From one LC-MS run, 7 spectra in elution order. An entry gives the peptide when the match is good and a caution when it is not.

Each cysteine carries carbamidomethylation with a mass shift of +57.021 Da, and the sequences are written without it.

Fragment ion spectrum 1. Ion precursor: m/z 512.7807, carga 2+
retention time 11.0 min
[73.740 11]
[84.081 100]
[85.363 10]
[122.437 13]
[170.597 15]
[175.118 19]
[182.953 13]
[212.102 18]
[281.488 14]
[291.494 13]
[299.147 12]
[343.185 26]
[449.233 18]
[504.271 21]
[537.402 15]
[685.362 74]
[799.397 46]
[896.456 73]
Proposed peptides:
* KPNPQGVER 99%
Calculated monoisotopic mass: 1023.5461 Da; Error: +0.7 ppm; From protein: Uncharacterized protein (MEDL_40995, A0A8S3T8K3); Order not shown by the fragments: P4-E8
What each peak is:
[73.740 11] ?
[84.081 100] imm K-17
[85.363 10] ?
[122.437 13] ?
[170.597 15] ?
[175.118 19] y1
[182.953 13] ?
[212.102 18] internal PN
[281.488 14] ?
[291.494 13] ?
[299.147 12] ?
[343.185 26] y6(2+)
[449.233 18] ?
[504.271 21] precursor-17(2+)
[537.402 15] ?
[685.362 74] y6
[799.397 46] y7
[896.456 73] y8

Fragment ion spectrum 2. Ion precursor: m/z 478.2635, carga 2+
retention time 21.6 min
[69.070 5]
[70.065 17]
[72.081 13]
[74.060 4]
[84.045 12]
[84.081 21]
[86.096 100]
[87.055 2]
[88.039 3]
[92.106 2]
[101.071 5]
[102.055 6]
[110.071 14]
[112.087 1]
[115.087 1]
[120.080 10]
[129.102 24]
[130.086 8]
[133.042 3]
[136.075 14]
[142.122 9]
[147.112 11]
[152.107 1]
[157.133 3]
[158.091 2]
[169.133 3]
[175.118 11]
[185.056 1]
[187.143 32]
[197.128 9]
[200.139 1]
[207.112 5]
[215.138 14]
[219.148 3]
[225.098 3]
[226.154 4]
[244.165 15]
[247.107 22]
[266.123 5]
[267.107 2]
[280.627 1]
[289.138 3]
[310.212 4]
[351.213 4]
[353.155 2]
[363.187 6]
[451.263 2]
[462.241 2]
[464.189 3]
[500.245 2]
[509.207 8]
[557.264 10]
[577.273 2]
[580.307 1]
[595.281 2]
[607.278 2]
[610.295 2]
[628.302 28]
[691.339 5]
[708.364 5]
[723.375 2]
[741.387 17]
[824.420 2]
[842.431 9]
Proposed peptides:
* ITIAGHSEK 99%
Calculated monoisotopic mass: 954.5134 Da; Error: -1.0 ppm; Order not shown by the fragments: S7-E8
What each peak is:
[69.070 5] ?
[70.065 17] ?
[72.081 13] ?
[74.060 4] imm T
[84.045 12] imm E-18
[84.081 21] imm K-17
[86.096 100] imm L/I
[87.055 2] ?
[88.039 3] ?
[92.106 2] ?
[101.071 5] ?
[102.055 6] imm E
[110.071 14] imm H
[112.087 1] ?
[115.087 1] ?
[120.080 10] ?
[129.102 24] y1-18
[130.086 8] y1-17
[133.042 3] ?
[136.075 14] ?
[142.122 9] ?
[147.112 11] y1
[152.107 1] ?
[157.133 3] ?
[158.091 2] ?
[169.133 3] ?
[175.118 11] ?
[185.056 1] ?
[187.143 32] a2
[197.128 9] b2-18
[200.139 1] ?
[207.112 5] ?
[215.138 14] b2
[219.148 3] ?
[225.098 3] internal HS
[226.154 4] ?
[244.165 15] ?
[247.107 22] ?
[266.123 5] internal AGH
[267.107 2] ?
[280.627 1] ?
[289.138 3] ?
[310.212 4] b3-18
[351.213 4] ?
[353.155 2] internal AGHS
[363.187 6] y3
[451.263 2] ?
[462.241 2] ?
[464.189 3] ?
[500.245 2] y4
[509.207 8] ?
[557.264 10] y5
[577.273 2] ?
[580.307 1] ?
[595.281 2] ?
[607.278 2] ?
[610.295 2] y6-18
[628.302 28] y6
[691.339 5] ?
[708.364 5] ?
[723.375 2] y7-18
[741.387 17] y7
[824.420 2] y8-18
[842.431 9] y8

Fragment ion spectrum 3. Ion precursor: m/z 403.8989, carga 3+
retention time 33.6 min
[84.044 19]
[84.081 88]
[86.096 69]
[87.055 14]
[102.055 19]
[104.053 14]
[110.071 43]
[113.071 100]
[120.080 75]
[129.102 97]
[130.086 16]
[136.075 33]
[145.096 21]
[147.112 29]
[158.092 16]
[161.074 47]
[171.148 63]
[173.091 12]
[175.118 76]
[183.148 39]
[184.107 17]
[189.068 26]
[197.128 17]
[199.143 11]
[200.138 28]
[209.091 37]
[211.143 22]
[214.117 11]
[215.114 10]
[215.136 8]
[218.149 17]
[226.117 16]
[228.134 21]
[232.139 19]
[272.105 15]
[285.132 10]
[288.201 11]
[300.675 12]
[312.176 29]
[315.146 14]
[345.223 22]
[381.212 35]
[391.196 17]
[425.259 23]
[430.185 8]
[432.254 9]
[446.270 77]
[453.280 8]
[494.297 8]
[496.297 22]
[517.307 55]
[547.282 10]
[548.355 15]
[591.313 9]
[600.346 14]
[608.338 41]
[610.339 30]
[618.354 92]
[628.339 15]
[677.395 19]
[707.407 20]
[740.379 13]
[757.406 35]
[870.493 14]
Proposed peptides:
* NKPLFNALHR 99%
Calculated monoisotopic mass: 1208.6778 Da; Error: -2.4 ppm; From protein: IolG (MEDL_61643, A0A8S3V0P9); Order not shown by the fragments: N1-P3
What each peak is:
[84.044 19] ?
[84.081 88] imm K-17
[86.096 69] imm L/I
[87.055 14] a1
[102.055 19] ?
[104.053 14] ?
[110.071 43] imm H
[113.071 100] b2-18(2+)
[120.080 75] imm F
[129.102 97] ?
[130.086 16] ?
[136.075 33] ?
[145.096 21] ?
[147.112 29] ?
[158.092 16] y1-17
[161.074 47] ?
[171.148 63] ?
[173.091 12] ?
[175.118 76] y1
[183.148 39] ?
[184.107 17] ?
[189.068 26] ?
[197.128 17] ?
[199.143 11] ?
[200.138 28] ?
[209.091 37] ?
[211.143 22] ?
[214.117 11] ?
[215.114 10] ?
[215.136 8] ?
[218.149 17] ?
[226.117 16] b2-17
[228.134 21] ?
[232.139 19] ?
[272.105 15] ?
[285.132 10] ?
[288.201 11] ?
[300.675 12] b5(2+)
[312.176 29] y2
[315.146 14] ?
[345.223 22] ?
[381.212 35] ?
[391.196 17] ?
[425.259 23] y3
[430.185 8] ?
[432.254 9] ?
[446.270 77] ?
[453.280 8] b4
[494.297 8] ?
[496.297 22] y4
[517.307 55] ?
[547.282 10] ?
[548.355 15] ?
[591.313 9] ?
[600.346 14] b5
[608.338 41] ?
[610.339 30] y5
[618.354 92] ?
[628.339 15] ?
[677.395 19] ?
[707.407 20] ?
[740.379 13] y6-17
[757.406 35] y6
[870.493 14] y7

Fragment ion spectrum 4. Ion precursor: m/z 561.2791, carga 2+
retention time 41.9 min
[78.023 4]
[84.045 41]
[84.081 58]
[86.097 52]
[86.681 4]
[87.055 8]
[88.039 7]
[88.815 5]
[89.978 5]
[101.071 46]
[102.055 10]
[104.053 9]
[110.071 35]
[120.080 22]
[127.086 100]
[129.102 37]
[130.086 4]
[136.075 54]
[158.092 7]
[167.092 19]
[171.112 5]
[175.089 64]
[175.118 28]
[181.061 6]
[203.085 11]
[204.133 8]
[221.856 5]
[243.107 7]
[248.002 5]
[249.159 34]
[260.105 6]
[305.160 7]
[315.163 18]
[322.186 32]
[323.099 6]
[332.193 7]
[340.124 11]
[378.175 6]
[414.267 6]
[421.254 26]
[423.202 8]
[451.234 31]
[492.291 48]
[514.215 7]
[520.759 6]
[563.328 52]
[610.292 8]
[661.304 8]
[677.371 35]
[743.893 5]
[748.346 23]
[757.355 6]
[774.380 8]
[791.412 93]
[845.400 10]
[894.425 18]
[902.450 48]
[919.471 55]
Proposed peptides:
* AMQNNAAVFR 99%
Calculated monoisotopic mass: 1120.5448 Da; Error: -1.0 ppm; Order not shown by the fragments: A1-M2
What each peak is:
[78.023 4] ?
[84.045 41] imm Q-17
[84.081 58] ?
[86.097 52] ?
[86.681 4] ?
[87.055 8] imm N
[88.039 7] ?
[88.815 5] ?
[89.978 5] ?
[101.071 46] imm Q
[102.055 10] ?
[104.053 9] imm M
[110.071 35] ?
[120.080 22] imm F
[127.086 100] ?
[129.102 37] ?
[130.086 4] ?
[136.075 54] ?
[158.092 7] y1-17
[167.092 19] ?
[171.112 5] internal AV
[175.089 64] a2
[175.118 28] y1
[181.061 6] ?
[203.085 11] b2
[204.133 8] ?
[221.856 5] ?
[243.107 7] internal QN
[248.002 5] ?
[249.159 34] ?
[260.105 6] internal MQ
[305.160 7] y2-17
[315.163 18] ?
[322.186 32] y2
[323.099 6] ?
[332.193 7] ?
[340.124 11] ?
[378.175 6] ?
[414.267 6] ?
[421.254 26] y3
[423.202 8] ?
[451.234 31] ?
[492.291 48] y4
[514.215 7] ?
[520.759 6] ?
[563.328 52] y5
[610.292 8] ?
[661.304 8] ?
[677.371 35] y6
[743.893 5] ?
[748.346 23] ?
[757.355 6] ?
[774.380 8] y7-17
[791.412 93] y7
[845.400 10] ?
[894.425 18] ?
[902.450 48] y8-17
[919.471 55] y8

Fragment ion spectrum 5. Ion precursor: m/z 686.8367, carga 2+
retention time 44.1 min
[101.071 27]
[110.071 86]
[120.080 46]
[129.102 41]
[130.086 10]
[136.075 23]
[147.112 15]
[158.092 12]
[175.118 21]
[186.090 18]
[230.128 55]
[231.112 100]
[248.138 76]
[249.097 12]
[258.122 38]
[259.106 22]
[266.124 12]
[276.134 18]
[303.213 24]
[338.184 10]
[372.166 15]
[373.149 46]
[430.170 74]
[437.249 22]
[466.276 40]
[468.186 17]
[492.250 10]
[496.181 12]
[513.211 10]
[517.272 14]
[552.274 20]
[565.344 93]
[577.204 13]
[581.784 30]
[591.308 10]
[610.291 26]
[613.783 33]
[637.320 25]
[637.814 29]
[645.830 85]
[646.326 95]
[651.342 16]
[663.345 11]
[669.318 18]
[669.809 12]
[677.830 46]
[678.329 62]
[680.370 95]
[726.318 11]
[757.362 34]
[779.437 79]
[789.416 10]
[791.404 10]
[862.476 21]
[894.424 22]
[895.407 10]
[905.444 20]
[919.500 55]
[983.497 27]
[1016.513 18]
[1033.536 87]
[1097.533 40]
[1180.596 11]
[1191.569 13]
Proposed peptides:
* QFNGM[+15.9949]VDVYRK 99%
Calculated monoisotopic mass: 1371.6605 Da; Error: -1.2 ppm; From protein: ADP/ATP translocase (MEDL_43957, A0A8S3TBB4); Order not shown by the fragments: Q1-F2, G4-M5
What each peak is:
[101.071 27] a1
[110.071 86] ?
[120.080 46] imm F
[129.102 41] y1-18
[130.086 10] y1-17
[136.075 23] imm Y
[147.112 15] y1
[158.092 12] ?
[175.118 21] ?
[186.090 18] ?
[230.128 55] ?
[231.112 100] ?
[248.138 76] a2
[249.097 12] ?
[258.122 38] b2-18
[259.106 22] b2-17
[266.124 12] ?
[276.134 18] b2
[303.213 24] y2
[338.184 10] ?
[372.166 15] b3-18
[373.149 46] b3-17
[430.170 74] b4-17
[437.249 22] ?
[466.276 40] y3
[468.186 17] ?
[492.250 10] y8(2+)
[496.181 12] ?
[513.211 10] ?
[517.272 14] ?
[552.274 20] ?
[565.344 93] y4
[577.204 13] b5-17
[581.784 30] ?
[591.308 10] ?
[610.291 26] ?
[613.783 33] b10(2+)
[637.320 25] ?
[637.814 29] ?
[645.830 85] ?
[646.326 95] ?
[651.342 16] ?
[663.345 11] y5-17
[669.318 18] ?
[669.809 12] ?
[677.830 46] precursor-18(2+)
[678.329 62] precursor-17(2+)
[680.370 95] y5
[726.318 11] ?
[757.362 34] ?
[779.437 79] y6
[789.416 10] ?
[791.404 10] ?
[862.476 21] y7-64
[894.424 22] ?
[895.407 10] ?
[905.444 20] ?
[919.500 55] y8-64
[983.497 27] y8
[1016.513 18] ?
[1033.536 87] y9-64
[1097.533 40] y9
[1180.596 11] ?
[1191.569 13] ?

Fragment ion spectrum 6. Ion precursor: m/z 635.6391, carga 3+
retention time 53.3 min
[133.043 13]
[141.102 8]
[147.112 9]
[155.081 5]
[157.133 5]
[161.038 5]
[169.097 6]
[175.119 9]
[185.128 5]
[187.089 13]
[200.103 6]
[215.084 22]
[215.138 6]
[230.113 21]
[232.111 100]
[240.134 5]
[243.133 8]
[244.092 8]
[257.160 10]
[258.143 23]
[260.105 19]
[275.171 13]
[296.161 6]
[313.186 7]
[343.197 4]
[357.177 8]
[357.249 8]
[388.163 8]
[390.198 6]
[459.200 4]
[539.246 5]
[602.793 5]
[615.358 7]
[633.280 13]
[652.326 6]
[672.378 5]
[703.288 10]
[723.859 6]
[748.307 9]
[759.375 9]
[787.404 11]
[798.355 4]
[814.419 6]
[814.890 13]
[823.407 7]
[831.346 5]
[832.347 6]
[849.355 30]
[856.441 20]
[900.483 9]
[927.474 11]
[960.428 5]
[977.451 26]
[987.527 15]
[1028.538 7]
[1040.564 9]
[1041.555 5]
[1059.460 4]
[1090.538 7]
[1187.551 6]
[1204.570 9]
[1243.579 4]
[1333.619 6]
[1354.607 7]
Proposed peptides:
* [-17.0265]-QLAYILTCKTTDDHDK 50%
* KQEKGENEENETALER at M+1 10%
Another sequence also explains some of the peaks.
What each peak is for the first candidate:
[133.043 13] imm C(cam)
[141.102 8] ?
[147.112 9] y1
[155.081 5] ?
[157.133 5] ?
[161.038 5] ?
[169.097 6] ?
[175.119 9] ?
[185.128 5] ?
[187.089 13] ?
[200.103 6] y3(2+)
[215.084 22] ?
[215.138 6] ?
[230.113 21] ?
[232.111 100] ?
[240.134 5] ?
[243.133 8] ?
[244.092 8] ?
[257.160 10] ?
[258.143 23] ?
[260.105 19] ?
[275.171 13] ?
[296.161 6] b3
[313.186 7] ?
[343.197 4] ?
[357.177 8] ?
[357.249 8] ?
[388.163 8] ?
[390.198 6] ?
[459.200 4] ?
[539.246 5] ?
[602.793 5] ?
[615.358 7] ?
[633.280 13] ?
[652.326 6] ?
[672.378 5] ?
[703.288 10] ?
[723.859 6] ?
[748.307 9] ?
[759.375 9] ?
[787.404 11] ?
[798.355 4] ?
[814.419 6] ?
[814.890 13] ?
[823.407 7] ?
[831.346 5] y7
[832.347 6] ?
[849.355 30] ?
[856.441 20] ?
[900.483 9] ?
[927.474 11] ?
[960.428 5] ?
[977.451 26] ?
[987.527 15] ?
[1028.538 7] ?
[1040.564 9] ?
[1041.555 5] ?
[1059.460 4] ?
[1090.538 7] ?
[1187.551 6] ?
[1204.570 9] ?
[1243.579 4] ?
[1333.619 6] y11
[1354.607 7] ?

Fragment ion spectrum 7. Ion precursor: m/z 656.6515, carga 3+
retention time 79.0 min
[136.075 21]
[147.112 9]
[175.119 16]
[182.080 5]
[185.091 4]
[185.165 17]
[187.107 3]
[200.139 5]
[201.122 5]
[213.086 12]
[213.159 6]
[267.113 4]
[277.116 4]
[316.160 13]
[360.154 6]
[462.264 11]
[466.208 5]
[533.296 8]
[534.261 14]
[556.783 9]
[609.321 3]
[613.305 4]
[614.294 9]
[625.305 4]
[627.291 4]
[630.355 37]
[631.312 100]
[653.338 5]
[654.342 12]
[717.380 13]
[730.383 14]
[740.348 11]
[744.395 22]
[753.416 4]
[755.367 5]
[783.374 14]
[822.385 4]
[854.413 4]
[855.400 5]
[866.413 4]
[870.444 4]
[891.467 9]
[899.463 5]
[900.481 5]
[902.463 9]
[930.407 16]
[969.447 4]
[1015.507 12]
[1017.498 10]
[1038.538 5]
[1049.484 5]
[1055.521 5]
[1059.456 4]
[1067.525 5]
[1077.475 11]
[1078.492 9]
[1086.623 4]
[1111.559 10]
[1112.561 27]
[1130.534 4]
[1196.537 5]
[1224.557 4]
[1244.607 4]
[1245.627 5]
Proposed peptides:
* DQRPQSAM[+15.9949]FFLPGNTSR 99%
Calculated monoisotopic mass: 1966.9319 Da; Error: +0.4 ppm; From protein: Disco-interacting protein 2 homolog B,Disco-interacting protein 2 homolog C,Disco-interacting protein 2 homolog A,Disco-interacting protein 2,Disco-interacting protein 2 homolog B-A (MEDL_26089, A0A8S3RZ38); Order not shown by the fragments: D1-Q5, S6-A7, G13-S16
What each peak is:
[136.075 21] ?
[147.112 9] ?
[175.119 16] y1
[182.080 5] ?
[185.091 4] ?
[185.165 17] ?
[187.107 3] ?
[200.139 5] ?
[201.122 5] ?
[213.086 12] ?
[213.159 6] ?
[267.113 4] ?
[277.116 4] ?
[316.160 13] y6(2+)
[360.154 6] ?
[462.264 11] ?
[466.208 5] ?
[533.296 8] ?
[534.261 14] y5
[556.783 9] ?
[609.321 3] ?
[613.305 4] y6-18
[614.294 9] y6-17
[625.305 4] b5
[627.291 4] ?
[630.355 37] ?
[631.312 100] y6
[653.338 5] ?
[654.342 12] ?
[717.380 13] ?
[730.383 14] ?
[740.348 11] ?
[744.395 22] y7
[753.416 4] ?
[755.367 5] ?
[783.374 14] b7
[822.385 4] ?
[854.413 4] y15-17(2+)
[855.400 5] ?
[866.413 4] b8-64
[870.444 4] ?
[891.467 9] y8
[899.463 5] ?
[900.481 5] ?
[902.463 9] ?
[930.407 16] b8
[969.447 4] ?
[1015.507 12] ?
[1017.498 10] ?
[1038.538 5] y9
[1049.484 5] a9
[1055.521 5] ?
[1059.456 4] b9-18
[1067.525 5] ?
[1077.475 11] b9
[1078.492 9] ?
[1086.623 4] ?
[1111.559 10] ?
[1112.561 27] ?
[1130.534 4] ?
[1196.537 5] ?
[1224.557 4] b10
[1244.607 4] ?
[1245.627 5] ?

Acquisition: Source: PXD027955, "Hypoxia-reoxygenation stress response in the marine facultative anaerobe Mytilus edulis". The material is from Mytilus edulis. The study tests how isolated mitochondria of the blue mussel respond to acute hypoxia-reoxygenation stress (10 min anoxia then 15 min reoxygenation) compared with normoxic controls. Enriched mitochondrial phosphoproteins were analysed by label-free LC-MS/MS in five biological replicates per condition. The sample: material: digestive gland mitochondria; extract: phosphoprotein enrichment; treatment: hypoxia-reoxygenation (10 min anoxia, 15 min reoxygenation). The digesting enzyme was trypsin. Instrument of acquisition: Q Exactive.